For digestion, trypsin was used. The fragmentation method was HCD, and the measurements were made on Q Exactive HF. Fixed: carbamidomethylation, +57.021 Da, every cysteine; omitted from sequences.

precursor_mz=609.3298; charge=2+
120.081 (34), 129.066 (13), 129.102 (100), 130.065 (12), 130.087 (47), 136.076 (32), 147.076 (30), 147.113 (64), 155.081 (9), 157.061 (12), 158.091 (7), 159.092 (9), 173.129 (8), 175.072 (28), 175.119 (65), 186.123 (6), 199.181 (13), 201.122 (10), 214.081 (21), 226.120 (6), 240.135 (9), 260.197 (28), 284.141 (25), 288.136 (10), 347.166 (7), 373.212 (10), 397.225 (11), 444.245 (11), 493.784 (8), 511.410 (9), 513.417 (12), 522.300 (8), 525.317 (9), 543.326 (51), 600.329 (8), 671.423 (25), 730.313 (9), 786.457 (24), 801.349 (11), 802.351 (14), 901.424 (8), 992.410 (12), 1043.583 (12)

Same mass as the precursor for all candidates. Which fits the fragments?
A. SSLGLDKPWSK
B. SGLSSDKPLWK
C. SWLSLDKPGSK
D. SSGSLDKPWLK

Answer: D (SSGSLDKPWLK).

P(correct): 99%
Explained peaks: 129.102: y_1-H2O, 130.087: y_1-NH3, 147.076: a_2, 147.113: y_1, 157.061: b_2-H2O, 159.092: W immonium, 173.129: internal SL-CO, 175.072: b_2, 201.122: internal SL, 214.081: b_3-H2O, 260.197: y_2, 284.141: internal PW, 397.225: internal PWL, 444.245: internal SLDK, 493.784: y_8++, 522.300: y_9++, 525.317: y_4-H2O, 543.326: y_4, 600.329: parent-H2O++, 671.423: y_5, 786.457: y_6, 1043.583: y_9